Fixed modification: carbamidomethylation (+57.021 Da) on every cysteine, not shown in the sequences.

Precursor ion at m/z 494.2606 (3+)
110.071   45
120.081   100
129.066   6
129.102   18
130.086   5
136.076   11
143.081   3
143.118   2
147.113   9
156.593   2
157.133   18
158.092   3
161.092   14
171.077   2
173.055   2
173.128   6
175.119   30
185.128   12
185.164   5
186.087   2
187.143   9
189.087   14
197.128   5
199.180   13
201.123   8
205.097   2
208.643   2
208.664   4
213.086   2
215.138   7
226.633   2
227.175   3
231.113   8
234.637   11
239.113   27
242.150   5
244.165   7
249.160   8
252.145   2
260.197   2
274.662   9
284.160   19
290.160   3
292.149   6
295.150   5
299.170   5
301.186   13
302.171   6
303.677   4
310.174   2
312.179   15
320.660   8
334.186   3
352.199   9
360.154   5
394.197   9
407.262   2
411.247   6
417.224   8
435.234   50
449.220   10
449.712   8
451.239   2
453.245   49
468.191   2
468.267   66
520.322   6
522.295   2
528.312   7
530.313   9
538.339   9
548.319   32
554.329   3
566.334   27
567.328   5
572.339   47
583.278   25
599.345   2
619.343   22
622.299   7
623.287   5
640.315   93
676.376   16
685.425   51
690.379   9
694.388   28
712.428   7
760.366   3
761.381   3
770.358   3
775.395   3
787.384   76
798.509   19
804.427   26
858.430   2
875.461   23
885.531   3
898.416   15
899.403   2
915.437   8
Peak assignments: imm F at 120.081, y6 at 640.315, y7 at 787.384, y4 at 468.267, b4-18 at 435.234, b4 at 453.245, imm H at 110.071, b5-18 at 548.319, y1 at 175.119, b6 at 694.388, b5 at 566.334, b2 at 239.113, b6-18 at 676.376, y8-17 at 898.416, y2 at 312.179, y4^2 at 234.637, y8-18^2 at 449.220, internal TL-28 at 187.143, b3 at 352.199, y7^2 at 394.197, b5-18^2 at 274.662, y8-17^2 at 449.712, y8 at 915.437, y6^2 at 320.660, y6-18 at 622.299, internal TL at 215.138, y5^2 at 292.149, y3 at 411.247, internal LQ at 242.150, internal TL-18 at 197.128, y2-17 at 295.150, y6-17 at 623.287, y7-17 at 770.358, y1-17 at 158.092, b3-18 at 334.186, y2^2 at 156.593, internal FG at 205.097, internal GD at 173.055, y4-17 at 451.239
First choice: HTLTLQFGDGVHR
Match probability: 99%
Molecular formula: C65H101N21O19
Calculated monoisotopic mass: 1479.7583 Da
Error: +1.2 ppm
Backbone bonds with an ion: 11 of 12
Neutral mass: 1479.760 Da
Residues whose order the peaks leave open: H1-T2
Further peaks fit a co-eluting peptide: IANAPDFIK [z=2] - y1 at 147.113, b2 at 185.128, y2 at 260.197, b3 at 299.170, y3 at 407.262, y4 at 522.295, y5 at 619.343, y6 at 690.379, y7 at 804.427, y8 at 875.461

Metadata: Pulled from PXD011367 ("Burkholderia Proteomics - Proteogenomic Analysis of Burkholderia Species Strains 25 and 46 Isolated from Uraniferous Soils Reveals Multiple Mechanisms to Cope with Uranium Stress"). The analysed material came from Burkholderia sp. H5.7(2011). Two Burkholderia strains isolated from uranium-contaminated soil were grown in microcosms with or without uranyl nitrate to study how they cope with uranium stress. Cell proteomes from treated and untreated cultures at day 1, the time of maximum uranium depletion, were compared by label-free shotgun proteomics alongside genome sequencing. Sample details: strain: SRS-46; genome: SAMN08567954; material: cells; treatment: uranyl nitrate; dose: 1000 µM uranium; time: 1 day; medium: 4 M medium with 0.04% yeast extract. The digestion used trypsin. Spectrometer: Q Exactive.